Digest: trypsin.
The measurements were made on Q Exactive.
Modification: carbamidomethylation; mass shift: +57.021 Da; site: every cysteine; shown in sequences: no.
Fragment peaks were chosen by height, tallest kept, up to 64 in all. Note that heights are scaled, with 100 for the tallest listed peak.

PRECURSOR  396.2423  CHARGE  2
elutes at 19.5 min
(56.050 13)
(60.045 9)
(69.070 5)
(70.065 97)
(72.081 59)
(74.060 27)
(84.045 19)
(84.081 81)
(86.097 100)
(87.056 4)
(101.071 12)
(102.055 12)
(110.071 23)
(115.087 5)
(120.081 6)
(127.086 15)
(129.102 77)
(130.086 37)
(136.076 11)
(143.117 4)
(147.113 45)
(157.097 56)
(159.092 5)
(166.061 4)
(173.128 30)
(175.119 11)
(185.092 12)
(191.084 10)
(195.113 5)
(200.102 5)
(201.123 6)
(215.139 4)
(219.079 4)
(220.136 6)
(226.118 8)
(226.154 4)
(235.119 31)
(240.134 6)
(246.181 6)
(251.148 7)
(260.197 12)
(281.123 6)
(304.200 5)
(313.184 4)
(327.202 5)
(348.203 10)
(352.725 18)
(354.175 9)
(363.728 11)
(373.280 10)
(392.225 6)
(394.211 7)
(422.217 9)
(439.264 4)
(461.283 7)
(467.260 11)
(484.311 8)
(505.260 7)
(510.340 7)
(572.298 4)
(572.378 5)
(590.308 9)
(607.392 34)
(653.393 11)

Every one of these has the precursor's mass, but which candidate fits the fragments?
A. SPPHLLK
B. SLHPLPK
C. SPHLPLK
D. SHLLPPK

A
The matched b and y ions number 8 for A, 3 for B, 6 for C and 2 for D.

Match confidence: 0.99
Assigned peaks: 60.045 = a1, 70.065 = Imm-P, 84.081 = Imm-K-NH3, 86.097 = Imm-L/I, 110.071 = Imm-H, 129.102 = y1-H2O, 130.086 = y1-NH3, 147.113 = y1, 157.097 = a2, 185.092 = b2, 195.113 = int(PP), 235.119 = int(PH), 251.148 = int(HL), 260.197 = y2, 304.200 = y5 2+, 348.203 = int(PHL), 352.725 = y6 2+, 373.280 = y3, 461.283 = int(PHLL), 510.340 = y4, 607.392 = y5